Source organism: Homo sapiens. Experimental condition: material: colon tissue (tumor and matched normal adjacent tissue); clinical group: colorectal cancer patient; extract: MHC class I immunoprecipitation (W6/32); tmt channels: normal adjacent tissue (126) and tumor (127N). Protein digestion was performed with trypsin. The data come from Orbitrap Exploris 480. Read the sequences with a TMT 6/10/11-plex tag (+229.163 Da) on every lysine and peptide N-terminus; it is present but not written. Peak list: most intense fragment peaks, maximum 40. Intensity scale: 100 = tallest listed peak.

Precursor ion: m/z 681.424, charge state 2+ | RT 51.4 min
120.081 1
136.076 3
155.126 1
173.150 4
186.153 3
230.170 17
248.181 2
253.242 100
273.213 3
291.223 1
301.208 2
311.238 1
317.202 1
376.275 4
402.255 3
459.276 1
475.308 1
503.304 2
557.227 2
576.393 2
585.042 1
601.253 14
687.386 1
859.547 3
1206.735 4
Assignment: ATTPSVTVK
Confidence: 90%
Molecular formula: C55[13C]8H110N12[15N]2O18; Share of listed intensity explained: 21%; Bonds covered: 6 of 8; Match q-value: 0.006; Organism: Homo sapiens; Observed mass: 1360.833 Da; Order not shown by the fragments: P4-S5, T7-V8
Peak annotations: 230.170 whole tag, 273.213 a1+, 301.208 b1+, 376.275 y1+, 402.255 b2+, 475.308 a3+, 503.304 b3+, 576.393 y3+, 687.386 b5+, 859.547 y6+